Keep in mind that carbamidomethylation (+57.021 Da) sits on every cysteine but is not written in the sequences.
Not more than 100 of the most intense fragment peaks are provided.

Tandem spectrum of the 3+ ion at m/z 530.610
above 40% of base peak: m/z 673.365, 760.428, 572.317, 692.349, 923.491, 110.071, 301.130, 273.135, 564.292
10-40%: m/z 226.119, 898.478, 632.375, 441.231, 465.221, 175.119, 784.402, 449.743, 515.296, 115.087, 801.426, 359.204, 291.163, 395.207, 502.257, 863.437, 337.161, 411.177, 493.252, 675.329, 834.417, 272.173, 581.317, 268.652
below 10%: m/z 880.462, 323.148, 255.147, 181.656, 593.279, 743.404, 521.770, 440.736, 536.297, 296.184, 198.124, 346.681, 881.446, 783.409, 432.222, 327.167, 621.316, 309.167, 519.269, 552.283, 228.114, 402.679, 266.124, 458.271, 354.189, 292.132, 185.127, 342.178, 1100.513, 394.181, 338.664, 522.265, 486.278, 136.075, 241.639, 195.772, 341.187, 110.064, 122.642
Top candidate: AAGHQVQPQTGGVSPR
Conf.: firm, 99%
Modifications: none; Calculated mass: 1588.8070 Da; Matched intensity: 59%; Precursor neutral mass: 1588.808 Da
Assigned peaks:
- imm(H), 110.071
- a2, 115.087
- y1, 175.119
- internal QP-28, 198.124
- internal QP, 226.119
- y2-17, 255.147
- internal HQ, 266.124
- y2, 272.173
- a4, 309.167
- internal GHQ, 323.148
- internal PQT, 327.167
- b4, 337.161
- y3-17, 342.178
- b7^2, 346.681
- y3, 359.204
- b8^2, 395.207
- y9-18^2, 440.736
- y9-17^2, 441.231
- y9^2, 449.743
- y4, 458.271
- b5, 465.221
- internal HQVQ, 493.252
- y5, 515.296
- a6, 536.297
- b6, 564.292
- y6, 572.317
- y7, 673.365
- b7-17, 675.329
- b7, 692.349
- y8-18, 783.409
- y8-17, 784.402
- y8, 801.426
- y9-18, 880.462
- y9-17, 881.446
- y9, 898.478

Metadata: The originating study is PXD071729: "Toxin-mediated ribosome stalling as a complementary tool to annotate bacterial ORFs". This sample is of Mycobacterium tuberculosis H37Rv origin. Digestion protease: trypsin. Data acquired on Orbitrap Eclipse.